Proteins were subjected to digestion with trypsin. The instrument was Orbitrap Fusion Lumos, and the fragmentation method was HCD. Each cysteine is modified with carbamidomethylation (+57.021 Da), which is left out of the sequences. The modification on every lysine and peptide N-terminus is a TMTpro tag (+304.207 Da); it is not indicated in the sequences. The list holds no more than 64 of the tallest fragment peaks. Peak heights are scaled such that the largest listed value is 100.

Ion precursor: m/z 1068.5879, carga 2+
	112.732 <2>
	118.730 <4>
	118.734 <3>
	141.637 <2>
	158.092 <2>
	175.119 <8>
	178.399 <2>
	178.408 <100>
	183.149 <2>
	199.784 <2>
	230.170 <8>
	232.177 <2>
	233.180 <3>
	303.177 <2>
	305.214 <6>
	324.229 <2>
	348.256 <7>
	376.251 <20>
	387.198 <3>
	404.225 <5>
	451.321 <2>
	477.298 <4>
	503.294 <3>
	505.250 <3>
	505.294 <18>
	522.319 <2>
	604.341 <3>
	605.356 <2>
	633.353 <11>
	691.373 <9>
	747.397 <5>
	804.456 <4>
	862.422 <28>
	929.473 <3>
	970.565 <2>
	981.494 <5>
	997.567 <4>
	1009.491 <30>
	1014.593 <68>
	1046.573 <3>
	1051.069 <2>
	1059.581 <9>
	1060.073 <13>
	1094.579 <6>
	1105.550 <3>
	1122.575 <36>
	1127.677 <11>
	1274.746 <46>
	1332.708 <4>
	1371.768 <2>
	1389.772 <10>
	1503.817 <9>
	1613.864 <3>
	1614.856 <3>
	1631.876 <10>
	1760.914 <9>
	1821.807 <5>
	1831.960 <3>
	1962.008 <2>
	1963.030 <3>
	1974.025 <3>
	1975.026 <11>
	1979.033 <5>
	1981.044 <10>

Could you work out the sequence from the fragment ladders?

Precursor m/z 1068.5879 at 2+ works out to 2135.161 Da neutral mass.

y ladder from the C-terminus, baseline water + proton = 19.018:
y1 175.119: +156.101 = R
y? 303.177: +128.058 = perhaps Q, or A + G (order unknown)
y? 404.225: +101.048 = T
y? 503.294: +99.069 = V
y? 604.341: +101.047 = T
y? 691.373: +87.032 = S
y? 804.456: +113.083 = L/I
y? 1014.593: +210.137 = perhaps L/I + P (order unknown)
y? 1127.677: +113.084 = L/I
y? 1274.746: +147.069 = F
y? 1389.772: +115.026 = D
y? 1503.817: +114.045 = N
y? 1631.876: +128.059 = Q
y? 1760.914: +129.038 = E
Final y -> MH+: 375.25 = A with the terminal +304.21

b ladder, read from the N-terminal end, beginning with a proton (1.007):
b1 376.251: +375.244 = A with the terminal +304.21
b2 505.294: +129.043 = E
b3 633.353: +128.059 = Q
b4 747.397: +114.044 = N
b5 862.422: +115.025 = D
b6 1009.491: +147.069 = F
b7 1122.575: +113.084 = L/I
b9 1332.708: +210.133 = perhaps L/I + P (order unknown)

Sequence with mass gaps: AEQNDFL[gap 210.133]LSTVT[gap 128.058]R. Each L may be isoleucine.

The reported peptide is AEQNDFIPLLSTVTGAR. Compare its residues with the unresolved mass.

Gap 210.133 -> PL (210.137)
Gap 128.058 -> GA (128.059)
Its calculated mass is 2135.155 Da, and the precursor gives 2135.161.

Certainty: 99%
Labelled peaks: y1-NH3 (158.092), y1 (175.119), y3 (303.177), intact tag (305.214), int(IPL) (324.229), a1 (348.256), b1 (376.251), y4-NH3 (387.198), y4 (404.225), a2 (477.298), y5 (503.294), b2 (505.294), y6 (604.341), a3 (605.356), b3 (633.353), y7 (691.373), b4 (747.397), y8 (804.456), b5 (862.422), a6 (981.494), y10-NH3 (997.567), b6 (1009.491), y10 (1014.593), precursor-H2O²⁺ (1059.581), precursor-NH3²⁺ (1060.073), a7 (1094.579), b7-NH3 (1105.550), b7 (1122.575), y11 (1127.677), y12 (1274.746), b9 (1332.708), y13-H2O (1371.768), y13 (1389.772), y14 (1503.817), y15-H2O (1613.864), y15-NH3 (1614.856), y15 (1631.876), y16 (1760.914)